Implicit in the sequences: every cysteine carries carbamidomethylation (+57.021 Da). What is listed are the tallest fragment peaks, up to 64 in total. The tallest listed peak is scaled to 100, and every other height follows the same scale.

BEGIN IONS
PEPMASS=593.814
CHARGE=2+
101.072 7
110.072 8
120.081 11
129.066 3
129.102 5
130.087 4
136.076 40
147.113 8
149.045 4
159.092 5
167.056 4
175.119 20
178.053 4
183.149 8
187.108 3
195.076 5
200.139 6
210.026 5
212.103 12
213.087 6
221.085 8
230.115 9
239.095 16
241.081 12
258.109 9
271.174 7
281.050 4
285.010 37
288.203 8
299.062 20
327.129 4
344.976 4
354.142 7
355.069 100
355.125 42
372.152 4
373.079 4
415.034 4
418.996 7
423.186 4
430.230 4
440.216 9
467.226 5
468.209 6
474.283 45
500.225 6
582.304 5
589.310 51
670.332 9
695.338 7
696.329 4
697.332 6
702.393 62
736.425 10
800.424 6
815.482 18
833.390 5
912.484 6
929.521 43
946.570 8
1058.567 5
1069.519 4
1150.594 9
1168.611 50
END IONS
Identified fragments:
ion	m/z
a1	101.072
immonium W	159.092
y1	175.119
a2	230.115
b2-NH3	241.081
b2	258.109
y2-NH3	271.174
y2	288.203
b3-H2O	354.142
b3-NH3	355.125
b3	372.152
b4-H2O	467.226
b4-NH3	468.209
y3	474.283
y4	589.310
b6-H2O	695.338
y5	702.393
y6	815.482
y7	929.521
y8	1058.567
What it could be:
1) QENLLDWLR: very strong, 99%
Mods: none
Chemical formula: C53H83N15O16
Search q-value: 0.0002
Measured neutral mass: 1185.613 Da
Order not shown by the fragments: none

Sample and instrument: Digestion was done with trypsin. Note that fragments of known charge are reported as if singly charged.